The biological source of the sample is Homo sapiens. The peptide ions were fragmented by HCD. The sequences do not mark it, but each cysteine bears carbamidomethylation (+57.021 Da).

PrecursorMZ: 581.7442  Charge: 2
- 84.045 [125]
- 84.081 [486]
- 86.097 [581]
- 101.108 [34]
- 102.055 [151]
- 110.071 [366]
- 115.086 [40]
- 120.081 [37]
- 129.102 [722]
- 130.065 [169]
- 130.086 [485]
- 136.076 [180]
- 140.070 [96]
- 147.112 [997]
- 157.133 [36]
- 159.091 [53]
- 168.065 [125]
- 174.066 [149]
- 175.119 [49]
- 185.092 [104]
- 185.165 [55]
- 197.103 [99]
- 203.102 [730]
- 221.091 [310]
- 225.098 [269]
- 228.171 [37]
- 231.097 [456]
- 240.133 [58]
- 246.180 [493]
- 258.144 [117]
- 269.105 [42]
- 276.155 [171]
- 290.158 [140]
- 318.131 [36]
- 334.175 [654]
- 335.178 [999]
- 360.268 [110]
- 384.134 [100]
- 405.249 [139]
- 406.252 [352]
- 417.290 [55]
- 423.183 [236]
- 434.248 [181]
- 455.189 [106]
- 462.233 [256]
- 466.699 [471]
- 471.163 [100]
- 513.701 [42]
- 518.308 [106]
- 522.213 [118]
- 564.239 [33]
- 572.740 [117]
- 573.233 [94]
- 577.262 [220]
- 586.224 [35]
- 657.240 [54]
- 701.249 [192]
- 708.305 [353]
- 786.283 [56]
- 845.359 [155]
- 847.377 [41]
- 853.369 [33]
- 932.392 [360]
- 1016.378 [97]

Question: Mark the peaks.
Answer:
| m/z | ion |
|---|---|
| 147.11 | y1 +K |
| 276.16 | y2 +E |
| 462.23 | y3 +W |
| 577.26 | y4 +D |
| 708.31 | y5 +M |
| 845.36 | y6 +H |
| 423.18 | y6++ |
| 932.39 | y7 +S |
| 466.70 | y7++ |
| 231.10 | b2 +TE |
| 318.13 | b3 +S |
| 455.19 | b4 +H |
| 586.22 | b5 +M |
| 701.25 | b6 +D |
| 1016.38 | b8 +WE |
| 129.10 | y1-H2O |
| 130.09 | y1-NH3 |
| 258.14 | y2-H2O |
| 522.21 | y8-H2O++ |
| 203.10 | a2 |
| 572.74 | precursor-H2O++ |
| 573.23 | precursor-NH3++ |
| 197.10 | SH-CO internal |
| 225.10 | SH internal |
| 269.11 | HM internal |
| 384.13 | HMD internal |
| 471.16 | SHMD internal |
| 84.05 | E-H2O immonium |
| 84.08 | K-NH3 immonium |
| 101.11 | K immonium |
| 102.06 | E immonium |
| 110.07 | H immonium |
| 159.09 | W immonium |

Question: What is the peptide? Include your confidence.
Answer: TESHMDWEK
ID confidence: 99%

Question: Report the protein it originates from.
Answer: Nucleolar transcription factor 1 (UBTF, P17480), residues 49 to 57.

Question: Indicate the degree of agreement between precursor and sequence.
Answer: The error is -1.9 ppm, given a calculated m/z of 581.7453.

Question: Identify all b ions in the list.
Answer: b2, b3, b4, b5, b6 and b8.

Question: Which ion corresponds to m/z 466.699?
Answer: m/z 466.699 is identified as y7++, representing the last 7 residues (SHMDWEK), charge 2+.